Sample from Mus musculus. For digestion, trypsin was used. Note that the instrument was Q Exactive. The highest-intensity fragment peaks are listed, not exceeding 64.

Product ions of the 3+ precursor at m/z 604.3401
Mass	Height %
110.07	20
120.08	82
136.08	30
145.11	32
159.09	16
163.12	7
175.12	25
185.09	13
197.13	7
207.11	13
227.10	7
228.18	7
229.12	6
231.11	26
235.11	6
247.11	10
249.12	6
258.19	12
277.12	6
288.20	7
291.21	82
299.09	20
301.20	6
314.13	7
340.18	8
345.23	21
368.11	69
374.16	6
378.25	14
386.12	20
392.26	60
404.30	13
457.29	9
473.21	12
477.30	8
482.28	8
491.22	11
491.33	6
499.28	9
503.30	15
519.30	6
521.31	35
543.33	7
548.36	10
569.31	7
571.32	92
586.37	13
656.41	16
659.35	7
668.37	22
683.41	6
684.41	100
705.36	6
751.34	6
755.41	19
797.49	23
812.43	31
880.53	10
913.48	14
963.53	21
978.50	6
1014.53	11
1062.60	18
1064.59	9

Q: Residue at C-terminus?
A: Lysine [K].

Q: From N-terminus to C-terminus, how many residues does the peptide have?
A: Length: 14 residues.

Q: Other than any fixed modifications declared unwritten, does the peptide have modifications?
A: Yes, the peptide bears an iTRAQ 4-plex tag on the N-terminus and an iTRAQ 4-plex tag on K14.

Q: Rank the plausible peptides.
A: (itraq4)-LSPELLTTGSFETK(itraq4)
Reliability: 0.99
Alternatives: none

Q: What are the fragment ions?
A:
684.41	b(5)
571.32	b(4)
291.21	y(1)
120.08	immonium F
392.26	y(2)
521.31	y(3)
145.11	intact tag
812.43	y(6)
797.49	b(6)
668.37	y(4)
345.23	b(2)
755.41	y(5)
656.41	a(5)
503.30	y(3)-H2O
913.48	y(7)
185.09	int(SP)
207.11	int(SF-CO)
258.19	b(1)
1014.53	y(8)
880.53	b(7)-H2O
340.18	int(PEL)
543.33	a(4)
314.13	int(SPE)
227.10	int(PE)
235.11	int(SF)
249.12	int(FE-CO)
277.12	int(FE)